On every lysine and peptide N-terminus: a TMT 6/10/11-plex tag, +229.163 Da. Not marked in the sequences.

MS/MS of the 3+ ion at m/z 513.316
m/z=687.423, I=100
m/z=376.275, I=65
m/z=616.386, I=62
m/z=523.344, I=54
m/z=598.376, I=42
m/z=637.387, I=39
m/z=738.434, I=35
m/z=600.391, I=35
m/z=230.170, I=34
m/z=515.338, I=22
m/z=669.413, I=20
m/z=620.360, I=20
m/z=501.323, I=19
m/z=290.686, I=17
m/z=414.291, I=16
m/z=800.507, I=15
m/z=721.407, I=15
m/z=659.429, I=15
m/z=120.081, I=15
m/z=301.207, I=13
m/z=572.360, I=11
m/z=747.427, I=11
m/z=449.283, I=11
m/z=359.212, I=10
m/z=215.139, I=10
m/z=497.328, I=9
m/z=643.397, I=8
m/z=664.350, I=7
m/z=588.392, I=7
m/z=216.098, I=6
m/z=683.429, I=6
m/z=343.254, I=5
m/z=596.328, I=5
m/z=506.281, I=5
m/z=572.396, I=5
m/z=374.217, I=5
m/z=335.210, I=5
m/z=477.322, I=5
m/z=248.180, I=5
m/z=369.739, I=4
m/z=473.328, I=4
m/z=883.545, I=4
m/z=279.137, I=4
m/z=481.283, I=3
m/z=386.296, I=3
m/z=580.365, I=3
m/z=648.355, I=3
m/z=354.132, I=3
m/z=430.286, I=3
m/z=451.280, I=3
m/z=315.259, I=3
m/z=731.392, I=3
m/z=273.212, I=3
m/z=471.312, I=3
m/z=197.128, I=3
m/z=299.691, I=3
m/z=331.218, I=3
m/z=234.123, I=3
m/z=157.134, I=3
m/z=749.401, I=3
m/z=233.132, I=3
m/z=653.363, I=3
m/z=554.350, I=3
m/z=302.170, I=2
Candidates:
  ALTTAITNFK	confident
Mods: only the fixed ones
Monoisotopic mass: 1536.9281 Da
Bond coverage: 9 of 9
Taxon: Drosophila melanogaster
Precursor neutral mass: 1536.926 Da
Marked peaks:
m/z=687.423, I=100 <b5>
m/z=376.275, I=65 <y1>
m/z=616.386, I=62 <b4>
m/z=523.344, I=54 <y2>
m/z=598.376, I=42 <b4-H2O>
m/z=637.387, I=39 <y3>
m/z=738.434, I=35 <y4>
m/z=600.391, I=35 <?>
m/z=230.170, I=34 <cleaved tag>
m/z=515.338, I=22 <b3>
m/z=669.413, I=20 <b5-H2O>
m/z=620.360, I=20 <y3-NH3>
m/z=501.323, I=19 <?>
m/z=290.686, I=17 <?>
m/z=414.291, I=16 <b2>
m/z=800.507, I=15 <b6>
m/z=721.407, I=15 <y4-NH3>
m/z=659.429, I=15 <a5>
m/z=120.081, I=15 <Imm-F>
m/z=301.207, I=13 <b1>
m/z=572.360, I=11 <?>
m/z=747.427, I=11 <?>
m/z=449.283, I=11 <?>
m/z=359.212, I=10 <?>
m/z=215.139, I=10 <internal-LT>
m/z=497.328, I=9 <b3-H2O>
m/z=643.397, I=8 <?>
m/z=664.350, I=7 <?>
m/z=588.392, I=7 <a4>
m/z=216.098, I=6 <internal-TN>
m/z=683.429, I=6 <?>
m/z=343.254, I=5 <?>
m/z=596.328, I=5 <?>
m/z=506.281, I=5 <?>
m/z=572.396, I=5 <?>
m/z=374.217, I=5 <?>
m/z=335.210, I=5 <?>
m/z=477.322, I=5 <?>
m/z=248.180, I=5 <?>
m/z=369.739, I=4 <?>
m/z=473.328, I=4 <?>
m/z=883.545, I=4 <b7-H2O>
m/z=279.137, I=4 <?>
m/z=481.283, I=3 <?>
m/z=386.296, I=3 <a2>
m/z=580.365, I=3 <?>
m/z=648.355, I=3 <?>
m/z=354.132, I=3 <?>
m/z=430.286, I=3 <?>
m/z=451.280, I=3 <?>
m/z=315.259, I=3 <?>
m/z=731.392, I=3 <?>
m/z=273.212, I=3 <a1>
m/z=471.312, I=3 <?>
m/z=197.128, I=3 <internal-LT-H2O>
m/z=299.691, I=3 <?>
m/z=331.218, I=3 <?>
m/z=234.123, I=3 <?>
m/z=157.134, I=3 <?>
m/z=749.401, I=3 <?>
m/z=233.132, I=3 <?>
m/z=653.363, I=3 <?>
m/z=554.350, I=3 <?>
m/z=302.170, I=2 <?>

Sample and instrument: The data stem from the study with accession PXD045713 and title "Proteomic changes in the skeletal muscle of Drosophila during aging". Sample origin: Drosophila melanogaster. The sample: run type: fraction series; strain: w1118; material: thorax (skeletal muscle), male; mixed conditions: age 1 week and 8 weeks; fraction: 14. Cleavage enzyme: trypsin. Setup: Orbitrap Fusion, HCD.